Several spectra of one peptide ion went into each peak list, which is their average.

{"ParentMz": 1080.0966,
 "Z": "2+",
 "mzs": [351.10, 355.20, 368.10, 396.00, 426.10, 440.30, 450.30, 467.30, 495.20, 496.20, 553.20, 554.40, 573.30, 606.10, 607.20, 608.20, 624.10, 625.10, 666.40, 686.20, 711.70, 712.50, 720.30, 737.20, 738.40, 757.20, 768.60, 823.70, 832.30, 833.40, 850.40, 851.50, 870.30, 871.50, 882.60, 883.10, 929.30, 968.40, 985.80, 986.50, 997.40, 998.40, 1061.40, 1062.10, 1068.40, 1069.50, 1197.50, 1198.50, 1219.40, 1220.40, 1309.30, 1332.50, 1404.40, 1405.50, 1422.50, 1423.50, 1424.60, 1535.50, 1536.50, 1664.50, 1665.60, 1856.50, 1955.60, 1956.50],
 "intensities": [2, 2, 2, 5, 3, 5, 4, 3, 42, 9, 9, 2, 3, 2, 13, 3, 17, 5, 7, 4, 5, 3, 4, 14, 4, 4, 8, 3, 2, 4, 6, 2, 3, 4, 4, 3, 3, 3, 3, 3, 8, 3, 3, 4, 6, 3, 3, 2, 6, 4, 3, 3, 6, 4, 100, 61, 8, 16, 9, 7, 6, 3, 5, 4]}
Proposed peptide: Q[Gln->pyro-Glu]IGNVELPQEAFLAILHVGK
ID confidence: 0.99
Runners-up: none close
Modified residues: cyclisation to pyroglutamate on Q1; Explained intensity: 60%; Backbone bonds with an ion: 10 of 19; Protein: Elongation factor 4 (lepA, P60785); Taxon: Escherichia coli
Peaks accounted for: y13 or b13 (1422.50), b5 (495.20), b6 (624.10), y14 (1535.50), b7 or y7 (737.20), b6-NH3 (607.20), y5 (553.20), y14 isotope (1536.50), b5 isotope (496.20), y9 (997.40), y6 (666.40), y10 (1068.40), y8 (850.40), b6 isotope (625.10), y4 (440.30), b4 (396.00), y16 2+ (882.60), y11 (1197.50), b12 (1309.30), b6-NH3 isotope (608.20), y9 isotope (998.40), y10 isotope (1069.50), y8 isotope (851.50), a4 (368.10), b6-H2O (606.10), y8-H2O (832.30), y11 isotope (1198.50)

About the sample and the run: Origin (species): Escherichia coli. Tandem mass spectra were obtained by CID. Fragment masses are of low resolution, good to about 0.5 m/z.